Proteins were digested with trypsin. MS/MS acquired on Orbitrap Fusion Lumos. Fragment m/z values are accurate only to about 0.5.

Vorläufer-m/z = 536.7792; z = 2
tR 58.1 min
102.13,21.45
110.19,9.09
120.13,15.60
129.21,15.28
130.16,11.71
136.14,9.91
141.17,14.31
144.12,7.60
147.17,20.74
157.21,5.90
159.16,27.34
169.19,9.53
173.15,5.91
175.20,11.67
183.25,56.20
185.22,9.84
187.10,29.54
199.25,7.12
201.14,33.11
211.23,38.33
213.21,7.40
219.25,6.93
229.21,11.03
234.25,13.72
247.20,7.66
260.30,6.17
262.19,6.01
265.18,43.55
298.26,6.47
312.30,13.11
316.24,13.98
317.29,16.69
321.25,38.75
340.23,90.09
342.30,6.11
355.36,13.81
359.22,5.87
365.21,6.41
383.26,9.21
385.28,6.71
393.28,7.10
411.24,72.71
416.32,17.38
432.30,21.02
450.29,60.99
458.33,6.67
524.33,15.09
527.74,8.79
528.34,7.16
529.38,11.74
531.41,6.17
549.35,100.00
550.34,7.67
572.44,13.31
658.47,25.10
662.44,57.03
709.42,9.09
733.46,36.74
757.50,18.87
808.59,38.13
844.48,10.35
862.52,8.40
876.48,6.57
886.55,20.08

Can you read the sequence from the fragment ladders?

In neutral form, the 2+ precursor at m/z 536.7792 has a mass of 1071.544 Da.

Stepping through the y ions from the C-terminus, beginning from water plus a proton (19.018):
y1 147.17: +128.15 = K/Q
y2 234.25: +87.08 = S
y3 321.25: +87.00 = S
y4 450.29: +129.04 = E
y5 549.35: +99.06 = V
y6 662.44: +113.09 = L/I
y7 733.46: +71.02 = A
y8 862.52: +129.06 = E
End of the y ladder to MH+: 210.03 = possibly L/I + P (order not shown)

Reading from the N-terminal end, the b series starts at a proton (1.007):
b2 211.23: +210.22 = possibly L/I + P (order not shown)
b3 340.23: +129.00 = E
b4 411.24: +71.01 = A
b5 524.33: +113.09 = L/I

So far the sequence reads <gap 210.22>EALVESS(K/Q), with masses in place of the unread parts. L is written for L/I.

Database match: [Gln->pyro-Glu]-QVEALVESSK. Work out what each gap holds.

210.22 = [Gln->pyro-Glu]-QV (calculated 210.100)
The peptide's calculated mass is 1071.545 Da.

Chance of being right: 99%
Fragment matches: 549.35 -> y5, 340.23 -> b3, 411.24 -> b4, 450.29 -> y4, 662.44 -> y6, 183.25 -> a2, 321.25 -> y3, 211.23 -> b2, 733.46 -> y7, 147.17 -> y1, 129.21 -> y1-18, 524.33 -> b5, 234.25 -> y2, 312.30 -> a3, 844.48 -> y8-18, 383.26 -> a4, 527.74 -> prec-18^2+, 862.52 -> y8, 550.34 -> y5 iso1, 393.28 -> b4-18, 531.41 -> y5-18